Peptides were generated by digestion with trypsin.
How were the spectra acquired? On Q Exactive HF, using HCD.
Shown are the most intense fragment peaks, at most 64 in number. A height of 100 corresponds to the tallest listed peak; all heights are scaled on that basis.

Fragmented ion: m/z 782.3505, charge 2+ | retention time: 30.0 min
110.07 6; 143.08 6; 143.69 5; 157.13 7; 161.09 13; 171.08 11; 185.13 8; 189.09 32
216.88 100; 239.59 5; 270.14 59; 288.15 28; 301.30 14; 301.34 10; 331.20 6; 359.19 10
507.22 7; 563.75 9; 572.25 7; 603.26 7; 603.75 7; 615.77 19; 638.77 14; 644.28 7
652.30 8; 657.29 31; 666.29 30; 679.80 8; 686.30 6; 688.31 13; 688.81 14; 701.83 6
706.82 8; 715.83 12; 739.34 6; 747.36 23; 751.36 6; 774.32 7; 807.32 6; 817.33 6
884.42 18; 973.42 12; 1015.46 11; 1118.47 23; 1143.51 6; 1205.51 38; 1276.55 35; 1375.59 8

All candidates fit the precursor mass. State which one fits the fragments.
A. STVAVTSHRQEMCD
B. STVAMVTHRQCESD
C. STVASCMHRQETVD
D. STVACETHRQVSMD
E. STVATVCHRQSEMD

Answer: C (STVASCMHRQETVD). Count of matched b and y ions: 10 for A, 10 for B, 18 for C, 10 for D and 10 for E.

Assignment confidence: 99%
Assignments: b3-H2O = 270.14; y10 = 1205.51; y11 = 1276.55; b2 = 189.09; b12-H2O++ = 657.29; b12++ = 666.29; b3 = 288.15; y6 = 747.36; y9 = 1118.47; b11++ = 615.77; y7 = 884.42; y11++ = 638.77; y12++ isotope = 688.81; a2 = 161.09; y12++ = 688.31; b9 = 973.42; b13++ = 715.83; y8 = 1015.46; b2-H2O = 171.08; b4 = 359.19; y12 = 1375.59; b13-H2O++ = 706.82; y12-NH3++ = 679.80; y10++ = 603.26; b8 = 817.33; imm(H) = 110.07; a4 = 331.20